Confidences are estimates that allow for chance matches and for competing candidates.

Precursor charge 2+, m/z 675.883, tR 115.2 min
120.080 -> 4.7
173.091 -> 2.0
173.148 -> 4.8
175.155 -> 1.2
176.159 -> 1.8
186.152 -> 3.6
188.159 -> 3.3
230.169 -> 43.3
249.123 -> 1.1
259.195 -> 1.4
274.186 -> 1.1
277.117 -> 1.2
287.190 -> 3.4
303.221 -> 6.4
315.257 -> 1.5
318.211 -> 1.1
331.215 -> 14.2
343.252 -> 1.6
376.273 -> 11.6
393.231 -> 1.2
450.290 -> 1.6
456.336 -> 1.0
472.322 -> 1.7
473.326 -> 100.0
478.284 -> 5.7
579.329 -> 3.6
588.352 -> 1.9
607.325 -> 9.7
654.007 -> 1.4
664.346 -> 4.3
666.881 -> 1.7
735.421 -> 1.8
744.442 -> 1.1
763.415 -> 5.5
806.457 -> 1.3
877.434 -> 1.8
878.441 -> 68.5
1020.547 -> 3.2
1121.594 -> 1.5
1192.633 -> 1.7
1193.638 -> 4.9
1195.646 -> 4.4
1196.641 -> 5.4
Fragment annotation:
mz,ion
376.273,y1 +K(+229.16)
473.326,y2 +P
588.352,y3 +D
744.442,y5 +GV
1020.547,y7 +FE
331.215,b1 +(+229.16)-T
478.284,b2 +F
607.325,b3 +E
664.346,b4 +G
763.415,b5 +V
878.441,b6 +D
303.221,a1
450.290,a2
579.329,a3
735.421,a5
666.881,precursor-H2O^2
249.123,int(FE-CO)
277.117,int(FE)
120.080,Imm-F
230.169,cleaved tag
Candidate: (+229.16)-TFEGVDPK(+229.16) (confident, 99%)
Modified residues: a TMT 6/10/11-plex tag on the N-terminus and a TMT 6/10/11-plex tag on K8
Explained intensity: 85%
Backbone bonds with an ion: 7 of 7
Protein match: Rab GDP dissociation inhibitor beta (Gdi2, Q61598)
Position in protein: 157-164
Measured neutral mass: 1349.751 Da

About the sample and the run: The study's record names Mus musculus and Rattus norvegicus. Proteins were subjected to digestion with trypsin. Instrument for these spectra: Q Exactive HF.